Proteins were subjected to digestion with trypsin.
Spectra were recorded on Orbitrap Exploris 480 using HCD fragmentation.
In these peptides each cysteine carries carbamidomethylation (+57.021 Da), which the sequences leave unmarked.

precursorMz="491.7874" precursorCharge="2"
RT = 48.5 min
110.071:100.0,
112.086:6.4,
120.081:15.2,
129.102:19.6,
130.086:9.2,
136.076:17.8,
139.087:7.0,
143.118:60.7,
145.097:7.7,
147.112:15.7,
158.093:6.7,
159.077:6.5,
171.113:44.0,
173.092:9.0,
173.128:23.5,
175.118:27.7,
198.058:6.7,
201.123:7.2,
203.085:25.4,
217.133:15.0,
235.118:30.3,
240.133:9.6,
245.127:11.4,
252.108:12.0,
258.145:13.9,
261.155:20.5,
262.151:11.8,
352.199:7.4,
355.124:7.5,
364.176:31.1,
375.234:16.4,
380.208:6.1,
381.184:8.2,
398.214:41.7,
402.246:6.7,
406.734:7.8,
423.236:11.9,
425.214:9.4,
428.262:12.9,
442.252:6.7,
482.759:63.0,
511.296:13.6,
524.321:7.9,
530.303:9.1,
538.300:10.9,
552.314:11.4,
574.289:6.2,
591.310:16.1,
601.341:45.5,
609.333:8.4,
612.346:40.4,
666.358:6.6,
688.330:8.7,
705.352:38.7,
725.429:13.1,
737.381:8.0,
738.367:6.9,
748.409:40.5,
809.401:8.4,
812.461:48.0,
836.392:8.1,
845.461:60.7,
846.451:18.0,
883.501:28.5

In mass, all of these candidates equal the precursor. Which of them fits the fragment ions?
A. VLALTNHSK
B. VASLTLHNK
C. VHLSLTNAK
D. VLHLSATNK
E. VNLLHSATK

B

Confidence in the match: confident
Identified fragments:
immonium H	110.071
y1-H2O	129.102
y1-NH3	130.086
a2	143.118
y1	147.112
b2	171.113
b3-H2O	240.133
b3	258.145
y2	261.155
int TLH	352.199
y3-NH3	381.184
y3	398.214
y7(2+)	406.734
y8(2+)	442.252
y4	511.296
y5	612.346
y6	725.429
y7	812.461
y8	883.501
Another precursor seems to contribute: M(+15.99)MNTDLSR/2 at m/z 492.22, with y1 175.118, y2 262.151, y3 375.234, y5 591.310, y6 705.352, y7 836.392